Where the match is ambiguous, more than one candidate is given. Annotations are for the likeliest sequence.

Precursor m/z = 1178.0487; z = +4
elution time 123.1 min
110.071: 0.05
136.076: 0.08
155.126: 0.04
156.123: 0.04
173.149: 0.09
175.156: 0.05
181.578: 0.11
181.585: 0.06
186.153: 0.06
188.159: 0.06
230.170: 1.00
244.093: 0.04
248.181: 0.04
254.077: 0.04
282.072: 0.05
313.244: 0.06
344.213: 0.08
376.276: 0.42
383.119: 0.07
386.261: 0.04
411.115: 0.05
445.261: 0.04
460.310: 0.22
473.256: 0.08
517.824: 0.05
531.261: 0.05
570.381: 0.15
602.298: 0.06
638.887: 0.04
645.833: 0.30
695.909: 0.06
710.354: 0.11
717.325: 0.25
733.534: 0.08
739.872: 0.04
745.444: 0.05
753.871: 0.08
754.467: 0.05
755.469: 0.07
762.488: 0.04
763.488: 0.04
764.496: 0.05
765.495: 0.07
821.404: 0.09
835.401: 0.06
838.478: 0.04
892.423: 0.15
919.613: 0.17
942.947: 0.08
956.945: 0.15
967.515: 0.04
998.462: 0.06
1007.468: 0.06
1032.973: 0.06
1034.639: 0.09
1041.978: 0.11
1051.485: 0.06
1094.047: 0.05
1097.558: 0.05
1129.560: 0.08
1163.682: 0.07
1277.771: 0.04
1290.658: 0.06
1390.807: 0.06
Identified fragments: 376.276 (y1+ +K(+229.16)) | 733.534 (y2+ +K(+229.16)) | 919.613 (y3+ +W) | 460.310 (y3++) | 1034.639 (y4+ +D) | 517.824 (y4++) | 1163.682 (y5+ +E) | 638.887 (y6++ +L) | 1390.807 (y7+ +N) | 695.909 (y7++) | 745.444 (y8++ +V) | 838.478 (y10++ +GE) | 967.515 (y12++ +EE) | 344.213 (b1+ +(+229.16)-N) | 473.256 (b2+ +E) | 602.298 (b3+ +E) | 717.325 (b4+ +D) | 1290.658 (b7+ +K(+229.16)TD) | 645.833 (b7++) | 710.354 (b8++ +E) | 753.871 (b9++ +S) | 835.401 (b10++ +Y) | 892.423 (b11++ +N) | 956.945 (b12++ +E) | 1007.468 (b13++ +T) | 998.462 (b13-H2O++) | 1041.978 (b14-H3PO4++) | 445.261 (a2+) | 244.093 (int(NE)) | 136.076 (imm. Y) | 230.170 (tag ion)
Suggested sequence: (+229.16)-NEEDK(+229.16)TDESYNETS(+79.97)LLS(+79.97)SDEEGEVNLEDWK(+229.16)K(+229.16)
Confidence in the match: 0.30
Alternatives: (+229.16)-NEEDK(+229.16)TDESYNETS(+79.97)LLSS(+79.97)DEEGEVNLEDWK(+229.16)K(+229.16) 0.25; (+229.16)-NEEDK(+229.16)TDESYNET(+79.97)SLLS(+79.97)SDEEGEVNLEDWK(+229.16)K(+229.16) 0.15; (+229.16)-NEEDK(+229.16)TDESYNET(+79.97)SLLSS(+79.97)DEEGEVNLEDWK(+229.16)K(+229.16) 0.15
Same sequence; the site is what is uncertain.
Protein match: Sporozoite and liver stage tryptophan-rich protein, putative (PF3D7_0830500, Q8IBD1)
Residues: 143-173
Species: Plasmodium falciparum
Precursor neutral mass: 4708.166 Da

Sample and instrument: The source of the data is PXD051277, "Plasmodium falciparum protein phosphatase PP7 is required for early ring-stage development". The sample was obtained from Plasmodium falciparum 3D7. The sample: strain: 3D7 DiCre PP7-HA:loxP; material: schizonts (saponin-lysed parasite pellet); medium: RPMI 1640 with Albumax II in human erythrocytes; extract: SMOAC phosphopeptide enrichment, basic reversed-phase fractionation; tmt channels: vehicle (DMSO) vs rapamycin-induced PP7 disruption, 5 each; fraction: fraction 4. The proteins were cleaved with trypsin. Mass spectrometer: Orbitrap Eclipse. Fragmentation method: HCD.